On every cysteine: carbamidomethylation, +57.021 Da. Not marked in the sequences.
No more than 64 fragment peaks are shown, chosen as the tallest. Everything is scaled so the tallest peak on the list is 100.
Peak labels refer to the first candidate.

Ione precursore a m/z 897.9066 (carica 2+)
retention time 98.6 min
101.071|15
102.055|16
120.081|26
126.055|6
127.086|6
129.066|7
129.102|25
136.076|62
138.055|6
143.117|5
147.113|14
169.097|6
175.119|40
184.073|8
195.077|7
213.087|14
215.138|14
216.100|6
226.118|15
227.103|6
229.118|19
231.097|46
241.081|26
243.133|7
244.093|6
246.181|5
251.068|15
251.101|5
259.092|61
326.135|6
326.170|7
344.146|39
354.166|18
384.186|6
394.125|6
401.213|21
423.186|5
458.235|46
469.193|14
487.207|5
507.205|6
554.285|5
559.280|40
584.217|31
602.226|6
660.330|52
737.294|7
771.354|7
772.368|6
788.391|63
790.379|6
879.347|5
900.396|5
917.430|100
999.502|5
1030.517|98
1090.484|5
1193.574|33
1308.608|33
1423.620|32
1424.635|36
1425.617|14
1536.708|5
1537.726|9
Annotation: {"175.119": "y1 +R", "401.213": "y3 +PE", "458.235": "y4 +G", "559.280": "y5 +T", "660.330": "y6 +T", "788.391": "y7 +Q", "917.430": "y8 +E", "1030.517": "y9 +L", "1193.574": "y10 +Y", "1308.608": "y11 +D", "1423.620": "y12 +D", "1536.708": "y13 +L", "259.092": "b2 +EE", "487.207": "b4 +LD", "602.226": "b5 +D", "384.186": "y3-NH3", "771.354": "y7-NH3", "900.396": "y8-NH3", "241.081": "b2-H2O", "354.166": "b3-H2O", "469.193": "b4-H2O", "584.217": "b5-H2O", "102.055": "a1", "231.097": "a2", "215.138": "internal EL-CO", "227.103": "internal PE", "229.118": "internal LD", "243.133": "internal EL", "344.146": "internal LDD", "394.125": "internal DDY", "507.205": "internal LDDY", "101.071": "Imm-Q", "136.076": "Imm-Y", "1424.635": "y12 isotope"}
Possible peptides: {"EELDDYLEQTTGPER": "99%"}
Mods: none
Molecular formula: C75H115N19O32
Mass error: +1.7 ppm
Intensity explained: 80%
Cleavages seen: 12 of 14
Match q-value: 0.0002
Species: Chlorella vulgaris
Neutral mass: 1793.799 Da

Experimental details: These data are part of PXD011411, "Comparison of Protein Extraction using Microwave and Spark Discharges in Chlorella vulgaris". This sample is of Chlorella vulgaris origin. Protease used: trypsin. The instrument in this experiment was Q Exactive; ions were fragmented by HCD.